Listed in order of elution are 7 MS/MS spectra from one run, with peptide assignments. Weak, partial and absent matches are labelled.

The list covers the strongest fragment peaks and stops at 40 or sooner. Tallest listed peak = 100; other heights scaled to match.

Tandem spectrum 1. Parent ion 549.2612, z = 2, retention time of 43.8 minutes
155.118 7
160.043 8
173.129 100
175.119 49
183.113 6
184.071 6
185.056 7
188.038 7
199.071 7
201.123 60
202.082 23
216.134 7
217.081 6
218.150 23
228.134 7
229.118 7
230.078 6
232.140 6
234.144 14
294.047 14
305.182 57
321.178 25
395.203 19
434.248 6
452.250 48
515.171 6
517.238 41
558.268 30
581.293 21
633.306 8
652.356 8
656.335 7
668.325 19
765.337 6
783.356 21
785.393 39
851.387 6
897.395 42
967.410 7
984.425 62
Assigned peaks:
218.150: y2 +AK
305.182: y3 +S
452.250: y4 +F
581.293: y5 +E
668.325: y6 +S
783.356: y7 +S[Formyl]
897.395: y8 +N
984.425: y9 +S
201.123: b2 +IS
765.337: y7-H2O
183.113: b2-H2O
173.129: a2
184.071: int(SN-H2O)
199.071: int(SE-H2O)
202.082: int(SN)
217.081: int(SE)
230.078: int(NS[Formyl])
Ranking:
#1 ISNS[Formyl]SEFSAK, 90%
Mods: formylation on S4 | Organism: Mus musculus

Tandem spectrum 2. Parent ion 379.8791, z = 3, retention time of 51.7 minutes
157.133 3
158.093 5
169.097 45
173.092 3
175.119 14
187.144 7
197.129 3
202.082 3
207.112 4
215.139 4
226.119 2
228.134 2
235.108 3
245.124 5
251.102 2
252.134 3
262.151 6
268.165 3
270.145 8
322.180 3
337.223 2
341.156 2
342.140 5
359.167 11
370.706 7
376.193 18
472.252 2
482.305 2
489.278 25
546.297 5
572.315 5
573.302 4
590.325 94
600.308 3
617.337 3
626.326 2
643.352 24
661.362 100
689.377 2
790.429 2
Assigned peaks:
689.377: y6
790.429: y7 +T
235.108: b2 +YA
207.112: a2
Ranking:
#1 YALTGDE[Methyl]VKK, 15%
#2 YALTGD[Methyl]EVKK, 10%
#3 YALTGDEVK[Methyl]K, 5%
The doubt is over which residue is modified.

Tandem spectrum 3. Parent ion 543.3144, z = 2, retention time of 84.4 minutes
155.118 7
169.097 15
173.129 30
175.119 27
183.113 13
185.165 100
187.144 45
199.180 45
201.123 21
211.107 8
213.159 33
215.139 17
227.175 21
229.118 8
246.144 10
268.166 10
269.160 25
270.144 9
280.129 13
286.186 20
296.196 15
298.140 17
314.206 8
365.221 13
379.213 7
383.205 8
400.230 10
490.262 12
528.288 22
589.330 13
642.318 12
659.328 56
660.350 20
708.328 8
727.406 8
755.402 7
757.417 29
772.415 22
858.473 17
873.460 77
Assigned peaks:
286.186: y2 +PR[Methyl]
400.230: y3 +N
528.288: y4 +Q
659.328: y5 +M
772.415: y6 +I
873.460: y7 +T
213.159: b2 +VI
314.206: b3 +T
269.160: y2-NH3
383.205: y3-NH3
296.196: b3-H2O
185.165: a2
187.144: int(IT-CO)
215.139: int(IT)
Ranking:
#1 VITIMQNPR[Methyl], 85%
Mods: methylation on R9

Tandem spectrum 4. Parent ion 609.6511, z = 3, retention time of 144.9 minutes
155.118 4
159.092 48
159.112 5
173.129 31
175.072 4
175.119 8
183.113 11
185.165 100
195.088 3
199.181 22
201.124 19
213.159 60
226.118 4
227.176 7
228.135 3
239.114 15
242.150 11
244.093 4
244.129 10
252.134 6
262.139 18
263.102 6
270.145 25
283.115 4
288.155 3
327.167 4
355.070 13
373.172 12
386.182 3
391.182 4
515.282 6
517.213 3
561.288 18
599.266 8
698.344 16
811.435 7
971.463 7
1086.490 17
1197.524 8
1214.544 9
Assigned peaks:
262.139: y2 +S[Formyl]K
391.182: y3 +E
561.288: y5 +GI
698.344: y6 +H
811.435: y7 +L
971.463: y8 +C[Carbamidomethyl]
1086.490: y9 +D
1214.544: y10 +Q
213.159: b2 +VL
244.129: y2-H2O
373.172: y3-H2O
1197.524: y10-NH3
599.266: y10-NH3²⁺
185.165: a2
173.129: int(IS-CO)
175.072: int(SS)
183.113: int(IS-H2O)
195.088: int(HG)
199.181: int(LI-CO)
201.124: int(IS)
227.176: int(LI)
242.150: int(LQ)
244.093: int(QD)
270.145: int(ISS-H2O)
288.155: int(ISS)
Ranking:
#1 VLISSLQDC[Carbamidomethyl]LHGIES[Formyl]K, 90%
Mods: carbamidomethylation on C9 and formylation on S15 | Organism: Mus musculus

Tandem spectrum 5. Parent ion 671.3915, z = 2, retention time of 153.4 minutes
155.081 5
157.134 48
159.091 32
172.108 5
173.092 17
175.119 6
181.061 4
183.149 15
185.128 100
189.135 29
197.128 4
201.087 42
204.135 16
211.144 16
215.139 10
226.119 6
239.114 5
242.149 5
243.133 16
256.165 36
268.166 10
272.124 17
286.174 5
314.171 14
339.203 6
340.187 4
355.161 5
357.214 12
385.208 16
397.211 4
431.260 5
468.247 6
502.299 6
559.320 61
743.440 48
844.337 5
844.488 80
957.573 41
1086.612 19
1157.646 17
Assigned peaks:
189.135: y1 +R[Methyl]
431.260: y3 +LE
502.299: y4 +A
559.320: y5 +G
743.440: y7 +AL
844.488: y8 +T
957.573: y9 +L
1086.612: y10 +E
1157.646: y11 +A
185.128: b2 +LA
256.165: b3 +A
385.208: b4 +E
172.108: y1-NH3
157.134: a2
357.214: a4
155.081: int(TA-H2O)
173.092: int(TA)
197.128: int(LT-H2O)
201.087: int(AE)
215.139: int(LT)
242.149: int(ALG)
243.133: int(EL)
268.166: int(LTA-H2O)
272.124: int(AAE)
286.174: int(LTA)
314.171: int(AEL)
Ranking:
#1 LAAELTALGALER[Methyl], 75%
#2 LAAELTALGALE[Methyl]R, 15%
The doubt is over which residue is modified.
Organism: Mus musculus

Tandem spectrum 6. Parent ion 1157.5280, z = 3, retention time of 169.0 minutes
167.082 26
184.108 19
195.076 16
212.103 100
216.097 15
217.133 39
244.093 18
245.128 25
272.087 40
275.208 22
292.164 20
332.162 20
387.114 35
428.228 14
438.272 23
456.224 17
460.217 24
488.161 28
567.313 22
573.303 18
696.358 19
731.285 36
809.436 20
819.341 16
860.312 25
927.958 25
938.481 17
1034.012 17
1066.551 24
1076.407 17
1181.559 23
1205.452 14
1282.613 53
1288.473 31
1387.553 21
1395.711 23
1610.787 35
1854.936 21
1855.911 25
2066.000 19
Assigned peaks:
275.208: y2 +KK
438.272: y3 +Y
567.313: y4 +E
696.358: y5 +E
809.436: y6 +L
938.481: y7 +E
1066.551: y8 +Q
1181.559: y9 +D
1282.613: y10 +T
1395.711: y11 +L
1610.787: y13 +SQ
1854.936: y15 +PF
927.958: y15²⁺
2066.000: y17 +PN
272.087: b3 +[Formyl]-GDA
387.114: b4 +D
488.161: b5 +T
731.285: b7 +KD
860.312: b8 +E
1076.407: b10 +SE
1205.452: b11 +E
1288.473: b12-H2O
1387.553: b13-H2O
244.093: a3
184.108: int(PN-CO)
212.103: int(PN)
216.097: int(SQ)
217.133: int(PF-CO)
245.128: int(PF)
292.164: int(YK)
332.162: int(PFS)
456.224: int(PNPF)
460.217: int(PFSQ)
573.303: int(PFSQL)
Ranking:
#1 [Formyl]-GDADTKDESEETVPNPFSQLTDQELEEYKK, 90%
Mods: formylation on the N-terminus | Organism: Mus musculus

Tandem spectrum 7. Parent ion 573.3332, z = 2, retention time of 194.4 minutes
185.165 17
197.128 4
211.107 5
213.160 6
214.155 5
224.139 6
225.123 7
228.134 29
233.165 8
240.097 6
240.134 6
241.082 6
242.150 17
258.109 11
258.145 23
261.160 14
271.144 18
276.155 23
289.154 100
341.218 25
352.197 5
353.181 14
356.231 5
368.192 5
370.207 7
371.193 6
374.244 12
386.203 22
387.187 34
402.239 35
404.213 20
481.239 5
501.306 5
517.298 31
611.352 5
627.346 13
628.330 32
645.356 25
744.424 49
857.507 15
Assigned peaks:
276.155: y2 +EK
404.213: y3 +Q
517.298: y4 +L
645.356: y5 +Q
744.424: y6 +V
857.507: y7 +L
289.154: b2 +[Formyl]-LF
402.239: b3 +L
501.306: b4 +V
258.145: y2-H2O
386.203: y3-H2O
387.187: y3-NH3
627.346: y5-H2O
628.330: y5-NH3
271.144: b2-H2O
611.352: b5-H2O
261.160: a2
374.244: a3
185.165: int(LV-CO)
213.160: int(LV)
214.155: int(QL-CO)
228.134: int(VQ)
240.097: int(QE-H2O)
242.150: int(QL)
258.109: int(QE)
341.218: int(LVQ)
353.181: int(LQE-H2O)
370.207: int(QLQ)
371.193: int(LQE)
Ranking:
#1 [Formyl]-LFLVQLQEK, 90%
Mods: formylation on the N-terminus | Organism: Mus musculus

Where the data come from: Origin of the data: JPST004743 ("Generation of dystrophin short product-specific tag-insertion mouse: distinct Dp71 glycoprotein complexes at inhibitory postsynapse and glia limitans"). Sample: Mus musculus. The study built a mouse with a hemagglutinin (HA) tag inserted specifically into the short dystrophin product Dp71, to follow native Dp71 expression in the brain. Anti-HA pull-downs were used to find Dp71 binding partners in synaptic and glial complexes. The one run deposited comes from the tag-insertion (transgenic) mouse. Proteins were subjected to digestion with trypsin. Spectra were recorded on Q Exactive using HCD fragmentation.